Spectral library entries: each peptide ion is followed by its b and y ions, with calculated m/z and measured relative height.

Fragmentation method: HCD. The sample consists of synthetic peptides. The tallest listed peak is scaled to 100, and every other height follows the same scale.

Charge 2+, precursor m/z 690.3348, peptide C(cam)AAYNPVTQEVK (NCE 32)
	147.113	7% y1
	232.075	52% b2
	246.181	6% y2
	303.112	100% b3
	375.224	5% y3
	400.729	4% y7²⁺
	466.175	6% b4
	503.282	8% y4
	580.218	4% b5
	604.330	21% y5
	703.398	4% y6
	800.451	76% y7
	914.494	33% y8
	1077.557	21% y9
	1148.595	20% y10
	1219.632	2% y11

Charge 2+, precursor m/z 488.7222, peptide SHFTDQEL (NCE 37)
	132.102	44% y1
	225.098	100% b2
	372.167	53% b3
	473.214	14% b4
	588.241	29% b5
	605.278	17% y5
	716.300	11% b6
	845.342	2% b7

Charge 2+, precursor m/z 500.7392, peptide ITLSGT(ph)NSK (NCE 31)
	147.113	13% y1
	215.139	93% b2
	234.145	4% y2
	348.188	22% y3
	393.673	9% y7²⁺
	415.255	3% b4
	586.223	13% y5
	673.255	100% y6
	786.339	94% y7
	887.387	61% y8

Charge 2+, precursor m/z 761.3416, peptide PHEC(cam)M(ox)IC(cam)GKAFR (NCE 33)
	175.119	11% y1
	235.119	100% b2
	364.162	15% b3
	393.224	9% y3
	578.341	12% y5
	644.286	5% y10²⁺
	712.815	48% y11²⁺
	738.372	19% y6
	784.312	5% b6
	851.456	10% y7
	1158.522	20% y9
	1287.564	27% y10

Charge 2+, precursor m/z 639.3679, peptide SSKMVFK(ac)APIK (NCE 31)
	147.113	17% y1
	175.071	5% b2
	260.197	4% y2
	267.141	4% b5²⁺
	303.166	21% b3
	357.250	71% y3
	425.728	4% b7²⁺
	428.287	35% y4
	434.207	43% b4
	461.247	4% b8²⁺
	488.288	7% y8²⁺
	509.773	2% b9²⁺
	533.275	19% b5
	552.336	36% y9²⁺
	595.852	8% y10²⁺
	598.392	25% y5
	680.344	5% b6
	745.461	91% y6
	844.529	100% y7
	850.449	5% b7
	921.486	15% b8
	975.570	97% y8
	1103.665	8% y9
	1131.623	3% b10

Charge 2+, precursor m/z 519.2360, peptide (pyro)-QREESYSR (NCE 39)
	175.119	69% y1
	262.151	36% y2
	268.140	42% b2
	307.132	1% b5²⁺
	397.183	11% b3
	425.214	34% y3
	432.180	3% b7²⁺
	512.246	100% y4
	526.226	31% b4
	613.258	52% b5
	641.289	49% y5
	770.332	59% y6
	776.321	34% b6
	863.353	21% b7

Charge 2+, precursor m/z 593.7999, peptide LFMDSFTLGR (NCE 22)
	175.119	1% y1
	232.140	8% y2
	261.160	61% b2
	345.224	4% y3
	392.200	6% b3
	446.272	10% y4
	463.724	14% y8²⁺
	507.227	7% b4
	537.258	12% y9²⁺
	593.341	17% y5
	680.373	16% y6
	741.328	2% b6
	795.400	36% y7
	926.440	100% y8
	955.459	2% b8
	1073.508	10% y9

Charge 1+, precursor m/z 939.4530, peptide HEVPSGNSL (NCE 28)
	267.109	13% b2
	366.177	27% b3
	550.262	3% b5
	574.283	100% y6
	673.352	28% y7
	721.326	7% b7
	802.394	4% y8
	808.358	6% b8

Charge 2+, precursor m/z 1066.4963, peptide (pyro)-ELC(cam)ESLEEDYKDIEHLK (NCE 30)
	147.113	19% y1
	260.197	28% y2
	385.154	100% b3
	397.256	51% y3
	514.197	53% b4
	526.298	24% y4
	601.229	37% b5
	639.382	35% y5
	754.409	33% y6
	766.386	16% y12²⁺
	809.902	41% y13²⁺
	874.423	12% y14²⁺
	882.504	23% y7
	936.901	47% b15²⁺
	954.438	15% y15²⁺
	993.443	34% b16²⁺
	1045.568	61% y8
	1160.595	38% y9
	1289.637	49% y10
	1418.680	70% y11
	1493.610	17% b12
	1531.764	14% y12
	1618.796	15% y13
	1735.737	23% b14

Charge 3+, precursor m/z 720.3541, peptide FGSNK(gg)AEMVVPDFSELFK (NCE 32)
	147.113	4% y1
	205.097	3% b2
	292.129	1% b3
	294.181	5% y2
	406.172	2% b4
	407.265	5% y3
	424.698	3% b7²⁺
	443.221	2% y7²⁺
	490.219	8% b8²⁺
	491.748	42% y8²⁺
	536.308	3% y4
	539.753	4% b9²⁺
	541.282	3% y9²⁺
	623.340	6% y5
	648.310	6% b5
	719.347	6% b6
	770.408	18% y6
	848.390	16% b7
	885.435	16% y7
	979.430	30% b8
	982.488	100% y8
	1078.499	24% b9
	1081.556	11% y9
	1177.567	5% b10
	1180.625	2% y10
	1311.665	1% y11

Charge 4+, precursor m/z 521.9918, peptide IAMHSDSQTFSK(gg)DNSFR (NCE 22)
	175.119	4% y1
	185.128	11% b2
	322.187	6% y2
	328.147	3% b6²⁺
	371.663	4% b7²⁺
	372.181	24% y8³⁺
	405.863	3% y9³⁺
	409.219	12% y3
	435.692	13% b8²⁺
	440.717	8% y6²⁺
	453.228	2% b4
	477.560	6% y11³⁺
	484.233	33% y7²⁺
	486.216	12% b9²⁺
	515.902	6% y12³⁺
	523.262	14% y4
	557.767	47% y8²⁺
	590.599	13% y14³⁺
	608.291	67% y9²⁺
	634.280	43% y15³⁺
	638.289	20% y5
	655.287	5% b6
	657.959	100% y16³⁺
	672.321	3% y10²⁺
	715.837	4% y11²⁺
	742.319	9% b7
	816.866	8% y13²⁺
	870.377	12% b8
	880.427	4% y6
	885.396	4% y14²⁺
	967.459	9% y7
	971.425	4% b9

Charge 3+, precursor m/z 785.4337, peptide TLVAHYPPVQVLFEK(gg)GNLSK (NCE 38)
	147.113	34% y1
	215.139	42% b2
	234.145	22% y2
	314.207	8% b3
	343.187	5% b6²⁺
	347.229	9% y3
	385.245	6% b4
	391.713	16% b7²⁺
	440.240	16% b8²⁺
	461.272	7% y4
	518.293	39% y5
	522.303	35% b5
	553.803	7% b10²⁺
	685.367	100% b6
	760.431	29% y6
	782.420	26% b7
	835.467	12% y14²⁺
	889.474	24% y7
	978.541	42% b9
	1036.542	45% y8
	1106.599	26% b10
	1149.626	21% y9
	1205.668	7% b11

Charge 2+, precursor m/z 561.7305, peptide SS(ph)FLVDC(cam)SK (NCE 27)
	147.113	5% y1
	234.145	5% y2
	255.038	6% b2
	361.181	5% y6²⁺
	394.175	16% y3
	402.106	3% b3
	434.715	3% y7²⁺
	509.202	60% y4
	515.190	3% b4
	608.271	100% y5
	721.355	65% y6
	868.423	13% y7

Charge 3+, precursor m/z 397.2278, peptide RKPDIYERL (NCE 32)
	132.102	6% y1
	191.632	2% b3²⁺
	249.145	27% b4²⁺
	285.203	14% b2
	288.203	12% y2
	305.687	4% b5²⁺
	417.246	33% y3
	497.283	55% b4
	580.309	100% y4
	610.367	5% b5
	693.393	21% y5
	808.420	7% y6
	905.473	2% y7